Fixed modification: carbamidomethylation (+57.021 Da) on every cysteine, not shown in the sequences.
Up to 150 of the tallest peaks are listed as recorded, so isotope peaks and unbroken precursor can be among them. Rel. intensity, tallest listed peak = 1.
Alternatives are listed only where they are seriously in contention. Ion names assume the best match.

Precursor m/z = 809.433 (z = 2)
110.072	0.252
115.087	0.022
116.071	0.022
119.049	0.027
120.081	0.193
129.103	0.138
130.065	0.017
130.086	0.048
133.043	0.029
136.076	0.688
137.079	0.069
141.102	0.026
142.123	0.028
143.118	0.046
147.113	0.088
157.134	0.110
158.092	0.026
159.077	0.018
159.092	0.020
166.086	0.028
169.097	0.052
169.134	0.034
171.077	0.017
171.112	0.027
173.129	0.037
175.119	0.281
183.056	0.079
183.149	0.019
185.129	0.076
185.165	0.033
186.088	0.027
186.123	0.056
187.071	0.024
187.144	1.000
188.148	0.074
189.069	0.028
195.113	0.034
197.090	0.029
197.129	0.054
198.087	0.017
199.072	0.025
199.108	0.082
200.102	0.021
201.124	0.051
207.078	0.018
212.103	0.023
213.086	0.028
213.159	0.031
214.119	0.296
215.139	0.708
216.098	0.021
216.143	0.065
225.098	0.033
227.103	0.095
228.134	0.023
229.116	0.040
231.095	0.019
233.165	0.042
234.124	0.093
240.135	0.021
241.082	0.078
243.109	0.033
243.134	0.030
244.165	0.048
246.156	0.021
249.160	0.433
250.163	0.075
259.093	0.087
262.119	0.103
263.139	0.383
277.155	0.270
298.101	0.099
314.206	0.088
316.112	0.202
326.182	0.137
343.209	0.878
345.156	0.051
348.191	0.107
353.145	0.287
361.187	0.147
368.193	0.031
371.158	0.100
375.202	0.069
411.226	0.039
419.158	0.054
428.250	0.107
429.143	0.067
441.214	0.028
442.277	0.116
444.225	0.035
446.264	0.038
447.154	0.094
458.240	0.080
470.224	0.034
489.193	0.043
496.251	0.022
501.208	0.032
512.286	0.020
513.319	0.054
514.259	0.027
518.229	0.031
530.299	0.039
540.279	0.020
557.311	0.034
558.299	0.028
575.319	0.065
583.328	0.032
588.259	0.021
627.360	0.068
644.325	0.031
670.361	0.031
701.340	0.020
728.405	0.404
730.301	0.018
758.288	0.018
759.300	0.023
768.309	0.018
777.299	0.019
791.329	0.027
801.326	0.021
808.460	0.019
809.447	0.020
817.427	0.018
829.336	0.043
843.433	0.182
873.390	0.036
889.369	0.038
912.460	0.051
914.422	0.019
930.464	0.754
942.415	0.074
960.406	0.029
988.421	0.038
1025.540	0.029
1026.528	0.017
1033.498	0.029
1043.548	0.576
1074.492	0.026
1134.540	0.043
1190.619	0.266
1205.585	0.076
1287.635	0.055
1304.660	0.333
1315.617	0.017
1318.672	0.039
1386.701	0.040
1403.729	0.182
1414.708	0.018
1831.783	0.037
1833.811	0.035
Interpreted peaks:
- y1, 175.119
- y2, 246.156
- y3, 343.209
- y4, 442.277
- y5, 513.319
- y6, 627.360
- y7, 728.405
- y8, 843.433
- y9, 930.464
- y10, 1043.548
- y11, 1190.619
- y12, 1304.660
- y13, 1403.729
- b2, 215.139
- b3, 314.206
- b4, 428.250
- b5, 575.319
- y1-NH3, 158.092
- y3-NH3, 326.182
- y9-H2O, 912.460
- y10-H2O, 1025.540
- y10-NH3, 1026.528
- y12-NH3, 1287.635
- y12-NH3^2+, 644.325
- y13-NH3, 1386.701
- b2-H2O, 197.129
- b4-NH3, 411.226
- b5-H2O, 557.311
- a2, 187.144
- internal PA-CO, 141.102
- internal AV-CO, 143.118
- internal PA, 169.097
- internal AV, 171.112
- internal LS-CO, 173.129
- internal IV-CO, 185.165
- internal NA, 186.088
- internal VN-CO, 186.123
- internal TN-H2O, 198.087
- internal LS, 201.124
- internal IV, 213.159
- internal VN, 214.119
- internal TN, 216.098
- internal NF-CO, 234.124
- internal NF, 262.119
- internal FLS, 348.191
- internal VNF, 361.187
- internal NFL, 375.202
- imm(F), 120.081
- a2 M+1, 188.148
- b2 M+1, 216.143
Plausible peptides: {"TIVNFLSDTNAVPAR": "almost certain, 99%"}
Mods: none; Formula: C71H116N20O23; Matched intensity: 57%; Bond coverage: 13 of 14; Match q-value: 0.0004; Source protein: Uncharacterized protein LOC118275178 (LOC118275178, A0A9R0DD94); Location: 762-776; Order taken from the database: T1-I2

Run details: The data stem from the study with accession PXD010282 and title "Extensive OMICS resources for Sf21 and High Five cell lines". Organisms in this study: Spodoptera frugiperda and Trichoplusia ni. Recorded for this sample: strain: Sf21; material: cells; extract: tryptic peptides, high pH reversed-phase prefractionated; method: MaxQuant Andromeda peak list, HCD FTMS. Cleaved with trypsin. Peaks come from MaxQuant's processed lists, in which most multiply charged fragments are given as 1+.